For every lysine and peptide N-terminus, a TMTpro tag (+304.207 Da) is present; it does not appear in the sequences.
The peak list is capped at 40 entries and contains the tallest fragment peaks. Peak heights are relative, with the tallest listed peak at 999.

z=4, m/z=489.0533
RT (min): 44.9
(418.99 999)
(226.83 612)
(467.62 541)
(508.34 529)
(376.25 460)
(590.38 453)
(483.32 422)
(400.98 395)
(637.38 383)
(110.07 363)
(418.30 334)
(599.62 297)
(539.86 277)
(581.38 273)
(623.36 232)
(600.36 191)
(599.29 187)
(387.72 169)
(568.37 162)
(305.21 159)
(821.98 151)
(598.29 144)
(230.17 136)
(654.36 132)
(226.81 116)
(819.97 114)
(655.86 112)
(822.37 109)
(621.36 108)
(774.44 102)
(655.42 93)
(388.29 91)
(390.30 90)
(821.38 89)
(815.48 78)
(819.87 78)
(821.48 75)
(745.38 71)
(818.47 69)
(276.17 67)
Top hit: KVELTHEGK [firm, 98%]
Calculated monoisotopic mass: 1952.1876 Da; Backbone bonds with an ion: 5 of 8; Precursor neutral mass: 1952.184 Da; Residues the ladder does not order: K1-E3, G8-K9
Matched peaks:
* 508.34 = y2
* 637.38 = y3
* 774.44 = y4
* 387.72 = y4²⁺
* 483.32 = b3²⁺
* 539.86 = b4²⁺
* 590.38 = b5²⁺
* 581.38 = b5-H2O²⁺
* 110.07 = H immonium
* 305.21 = intact tag

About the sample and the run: Proteolysis was carried out with trypsin. The measurements were made on Orbitrap Fusion Lumos.